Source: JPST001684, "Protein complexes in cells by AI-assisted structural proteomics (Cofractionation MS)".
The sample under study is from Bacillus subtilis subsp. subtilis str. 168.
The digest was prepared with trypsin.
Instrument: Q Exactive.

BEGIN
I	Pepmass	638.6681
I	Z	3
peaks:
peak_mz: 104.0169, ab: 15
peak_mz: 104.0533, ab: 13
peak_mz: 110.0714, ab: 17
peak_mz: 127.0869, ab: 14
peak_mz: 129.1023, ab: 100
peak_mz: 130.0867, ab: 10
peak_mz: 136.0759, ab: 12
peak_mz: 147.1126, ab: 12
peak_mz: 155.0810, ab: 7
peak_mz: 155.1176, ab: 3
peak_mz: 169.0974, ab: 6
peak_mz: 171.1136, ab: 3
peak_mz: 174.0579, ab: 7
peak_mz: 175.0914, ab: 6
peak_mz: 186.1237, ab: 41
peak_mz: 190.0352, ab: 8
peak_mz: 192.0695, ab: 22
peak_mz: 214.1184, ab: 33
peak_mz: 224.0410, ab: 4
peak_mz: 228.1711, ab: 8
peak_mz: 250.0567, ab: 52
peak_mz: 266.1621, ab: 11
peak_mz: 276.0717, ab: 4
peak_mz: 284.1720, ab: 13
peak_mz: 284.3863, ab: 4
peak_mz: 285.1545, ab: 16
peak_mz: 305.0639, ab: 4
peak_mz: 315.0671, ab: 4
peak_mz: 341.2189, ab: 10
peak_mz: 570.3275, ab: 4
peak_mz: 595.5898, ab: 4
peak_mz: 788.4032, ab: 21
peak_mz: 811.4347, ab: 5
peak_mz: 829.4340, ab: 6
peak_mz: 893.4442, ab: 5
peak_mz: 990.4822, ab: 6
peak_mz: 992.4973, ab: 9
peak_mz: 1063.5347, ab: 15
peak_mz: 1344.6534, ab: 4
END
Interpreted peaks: 147.1126 is y(1) +K, 284.1720 is y(2) +H, 788.4032 is y(6), 990.4822 is y(8) +AM, 228.1711 is b(2) +VK, 570.3275 is b(6), 811.4347 is b(9) +PGS, 129.1023 is y(1)-H2O, 130.0867 is y(1)-NH3, 266.1621 is y(2)-H2O, 104.0533 is imm. M, 110.0714 is imm. H, 136.0759 is imm. Y
Likeliest peptide: VKGPTSPGSLAMYQNVHK (confidence 90%)
Theoretical neutral mass: 1912.9829 Da; Precursor error: -0.2 ppm; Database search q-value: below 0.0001; Source protein: Uncharacterized HTH-type transcriptional regulator YdgG (ydgG, P96705); Position in protein: 49-66; Precursor neutral mass: 1912.982 Da; Order not fixed by the main ion series: V1-K2, G3-S6, P7-S9, A11-M12, Y13-V16